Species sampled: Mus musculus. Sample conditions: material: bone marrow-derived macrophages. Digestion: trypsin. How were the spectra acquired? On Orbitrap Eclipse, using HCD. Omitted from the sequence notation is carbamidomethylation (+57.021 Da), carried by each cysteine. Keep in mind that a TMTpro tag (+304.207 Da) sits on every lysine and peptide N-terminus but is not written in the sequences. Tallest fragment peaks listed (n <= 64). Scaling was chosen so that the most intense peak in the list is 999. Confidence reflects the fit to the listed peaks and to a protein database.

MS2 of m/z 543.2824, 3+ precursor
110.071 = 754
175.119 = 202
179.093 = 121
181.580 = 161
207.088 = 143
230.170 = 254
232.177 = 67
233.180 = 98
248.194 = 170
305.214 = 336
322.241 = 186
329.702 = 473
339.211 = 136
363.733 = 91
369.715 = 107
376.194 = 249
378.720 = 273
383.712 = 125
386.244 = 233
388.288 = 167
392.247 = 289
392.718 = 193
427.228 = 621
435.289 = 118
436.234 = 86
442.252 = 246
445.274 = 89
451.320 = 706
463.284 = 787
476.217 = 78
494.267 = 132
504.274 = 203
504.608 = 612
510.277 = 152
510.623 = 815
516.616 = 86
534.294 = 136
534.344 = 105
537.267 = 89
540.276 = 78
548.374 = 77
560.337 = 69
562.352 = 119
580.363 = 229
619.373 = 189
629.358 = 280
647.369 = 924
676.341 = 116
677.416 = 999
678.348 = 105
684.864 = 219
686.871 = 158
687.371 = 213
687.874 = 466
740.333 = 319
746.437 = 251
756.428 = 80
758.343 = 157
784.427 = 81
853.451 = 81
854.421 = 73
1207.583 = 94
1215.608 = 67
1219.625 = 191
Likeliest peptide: SAPSHS(+79.97)PEK
Chance of being right: 0.99
Also possible: none close
Precursor mass error: -0.6 ppm; Explained intensity: 57%; Bond coverage: 8 of 8; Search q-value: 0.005; Organism: Mus musculus; Observed mass: 1626.825 Da; Specificity: one end was not made by the enzyme
What each peak is:
| m/z | ion |
|---|---|
| 451.32 | y1 |
| 580.36 | y2 |
| 677.42 | y3 |
| 339.21 | y3^2 |
| 392.25 | b1 |
| 463.28 | b2 |
| 560.34 | b3 |
| 647.37 | b4 |
| 784.43 | b5 |
| 392.72 | b5^2 |
| 476.22 | b6^2 |
| 562.35 | y2-H2O |
| 746.44 | y4-H3PO4 |
| 442.25 | y5-H3PO4^2 |
| 534.29 | y7-H3PO4^2 |
| 445.27 | b2-H2O |
| 629.36 | b4-H2O |
| 383.71 | b5-H2O^2 |
| 853.45 | b6-H3PO4 |
| 427.23 | b6-H3PO4^2 |
| 540.28 | b8-H3PO4^2 |
| 435.29 | a2 |
| 619.37 | a4 |
| 756.43 | a5 |
| 510.62 | prec-H3PO4^3 |
| 110.07 | imm(H) |
| 305.21 | whole tag |